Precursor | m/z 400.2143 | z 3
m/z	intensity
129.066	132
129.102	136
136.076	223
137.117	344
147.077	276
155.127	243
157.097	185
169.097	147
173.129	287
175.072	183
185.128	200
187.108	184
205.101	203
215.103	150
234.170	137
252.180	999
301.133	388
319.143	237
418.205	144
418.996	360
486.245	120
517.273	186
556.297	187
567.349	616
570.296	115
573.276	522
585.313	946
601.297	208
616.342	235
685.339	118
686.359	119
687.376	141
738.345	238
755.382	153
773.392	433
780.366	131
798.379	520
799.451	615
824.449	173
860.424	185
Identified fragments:
155.13 y(1)
252.18 y(2)
824.45 y(7)
556.30 y(10)^2
175.07 b(2)
137.12 y(1)-H2O
234.17 y(2)-H2O
147.08 a(2)
Candidates, best first:
  SSSISSFK(+8.01)DPK(+8.01)	99%
Modified residues: a heavy SILAC label on K8 and a heavy SILAC label on K11
Monoisotopic mass: 1197.6212 Da
Source protein: Plastin-2 (LCP1, P13796)
Location: 535-545
Protein's organism: Homo sapiens
Neutral mass: 1197.621 Da
Residues whose order the peaks leave open: S3-I4, S5-D9

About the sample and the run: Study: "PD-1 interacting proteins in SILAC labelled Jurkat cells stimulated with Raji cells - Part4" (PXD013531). This one is from Homo sapiens. Recorded for this sample: strain: Jurkat T cells with heavy-labelled Raji B cells; material: PD-1-OST affinity-purified complexes from cell lysate; extract: Strep-Tactin affinity purification. The enzyme used for digestion was trypsin. Source instrument: Orbitrap Fusion Lumos. Peaks come from MaxQuant's processed lists, in which most multiply charged fragments are given as 1+.